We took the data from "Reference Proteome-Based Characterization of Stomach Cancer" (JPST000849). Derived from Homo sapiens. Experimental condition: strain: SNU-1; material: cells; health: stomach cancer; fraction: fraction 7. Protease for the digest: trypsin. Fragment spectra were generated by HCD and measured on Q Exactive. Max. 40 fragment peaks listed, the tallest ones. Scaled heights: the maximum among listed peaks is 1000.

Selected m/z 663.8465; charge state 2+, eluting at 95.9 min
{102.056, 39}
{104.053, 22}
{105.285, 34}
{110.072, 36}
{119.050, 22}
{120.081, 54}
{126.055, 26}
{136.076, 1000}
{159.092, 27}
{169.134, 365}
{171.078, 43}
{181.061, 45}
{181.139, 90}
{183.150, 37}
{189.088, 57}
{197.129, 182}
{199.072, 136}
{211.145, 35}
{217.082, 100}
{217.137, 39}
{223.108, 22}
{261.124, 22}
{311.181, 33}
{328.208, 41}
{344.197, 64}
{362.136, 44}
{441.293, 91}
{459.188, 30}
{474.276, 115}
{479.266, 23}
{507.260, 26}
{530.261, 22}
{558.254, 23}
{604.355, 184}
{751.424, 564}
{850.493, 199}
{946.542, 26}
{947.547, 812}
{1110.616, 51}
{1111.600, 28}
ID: ESYPVFYLFR[Label:13C(6)]
Assignment confidence: high, 99%
Modified residues: a heavy SILAC label on R10
Molecular formula: C60[13C]6H89N13O16
Monoisotopic mass: 1325.6752 Da
Error: +2.5 ppm
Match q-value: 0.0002
Taxon: Homo sapiens
Fragment assignments:
{102.056, 39} "a1"
{104.053, 22} "?"
{105.285, 34} "?"
{110.072, 36} "?"
{119.050, 22} "?"
{120.081, 54} "immonium F"
{126.055, 26} "?"
{136.076, 1000} "immonium Y"
{159.092, 27} "?"
{169.134, 365} "internal PV-CO"
{171.078, 43} "?"
{181.061, 45} "?"
{181.139, 90} "y1"
{183.150, 37} "?"
{189.088, 57} "a2"
{197.129, 182} "internal PV"
{199.072, 136} "b2-H2O"
{211.145, 35} "?"
{217.082, 100} "b2"
{217.137, 39} "?"
{223.108, 22} "?"
{261.124, 22} "internal YP"
{311.181, 33} "y2-NH3"
{328.208, 41} "y2"
{344.197, 64} "internal PVF"
{362.136, 44} "b3-H2O"
{441.293, 91} "y3"
{459.188, 30} "b4-H2O"
{474.276, 115} "y7^2"
{479.266, 23} "?"
{507.260, 26} "internal YPVF"
{530.261, 22} "?"
{558.254, 23} "b5-H2O"
{604.355, 184} "y4"
{751.424, 564} "y5"
{850.493, 199} "y6"
{946.542, 26} "?"
{947.547, 812} "y7"
{1110.616, 51} "y8"
{1111.600, 28} "?"